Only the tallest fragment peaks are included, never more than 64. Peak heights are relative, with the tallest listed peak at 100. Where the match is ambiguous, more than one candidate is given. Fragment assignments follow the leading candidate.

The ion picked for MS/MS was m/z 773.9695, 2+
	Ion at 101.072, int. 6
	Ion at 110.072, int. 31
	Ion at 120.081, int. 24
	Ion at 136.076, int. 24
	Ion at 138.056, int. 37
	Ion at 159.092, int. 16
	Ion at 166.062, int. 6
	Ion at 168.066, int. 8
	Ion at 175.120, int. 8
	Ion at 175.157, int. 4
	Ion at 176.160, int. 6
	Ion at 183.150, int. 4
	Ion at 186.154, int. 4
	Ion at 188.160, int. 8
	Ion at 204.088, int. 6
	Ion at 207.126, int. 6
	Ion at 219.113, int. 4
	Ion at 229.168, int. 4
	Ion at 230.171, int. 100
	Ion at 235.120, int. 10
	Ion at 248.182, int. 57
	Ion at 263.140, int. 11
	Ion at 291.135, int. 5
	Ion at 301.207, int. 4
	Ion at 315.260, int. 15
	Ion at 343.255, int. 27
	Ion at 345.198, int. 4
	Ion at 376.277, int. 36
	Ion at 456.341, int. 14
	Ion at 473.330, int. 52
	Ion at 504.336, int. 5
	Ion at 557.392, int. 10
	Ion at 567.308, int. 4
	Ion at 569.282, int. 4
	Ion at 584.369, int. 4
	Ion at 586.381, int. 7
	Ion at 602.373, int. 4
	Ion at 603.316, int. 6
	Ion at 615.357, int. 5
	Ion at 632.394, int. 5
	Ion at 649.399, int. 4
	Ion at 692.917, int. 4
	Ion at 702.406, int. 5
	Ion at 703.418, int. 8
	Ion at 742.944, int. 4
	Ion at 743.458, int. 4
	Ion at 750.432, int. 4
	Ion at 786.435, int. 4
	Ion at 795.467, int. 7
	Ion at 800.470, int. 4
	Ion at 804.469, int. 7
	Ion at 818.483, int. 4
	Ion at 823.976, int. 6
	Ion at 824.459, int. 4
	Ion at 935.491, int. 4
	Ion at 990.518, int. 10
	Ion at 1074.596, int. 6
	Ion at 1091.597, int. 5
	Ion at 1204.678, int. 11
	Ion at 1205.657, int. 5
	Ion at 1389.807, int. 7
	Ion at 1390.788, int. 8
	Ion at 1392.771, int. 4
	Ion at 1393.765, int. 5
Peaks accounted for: y1 +K[TMT6plex] = 376.277 | y2 +P = 473.330 | y3 +E = 602.373 | y4 +T = 703.418 | y5 +T = 804.469 | y7 +TW = 1091.597 | y8 +I = 1204.678 | b1 +[TMT6plex]-I = 343.255 | b2 +I = 456.341 | b3 +T = 557.392 | a1 = 315.260 | imm(W) = 159.092 | whole tag = 230.171
ID: [TMT6plex]-IITWTTEPK[TMT6plex], 0.99
Molecular formula: C67[13C]8H121N13[15N]2O19
Share of listed intensity explained: 42%
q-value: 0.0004
Taxon: Homo sapiens
Precursor neutral mass: 1545.924 Da

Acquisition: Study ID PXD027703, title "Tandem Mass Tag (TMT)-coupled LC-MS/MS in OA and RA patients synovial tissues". The sample material stems from Homo sapiens. Proteolytic enzyme: trypsin. Data were collected with HCD fragmentation on Q Exactive.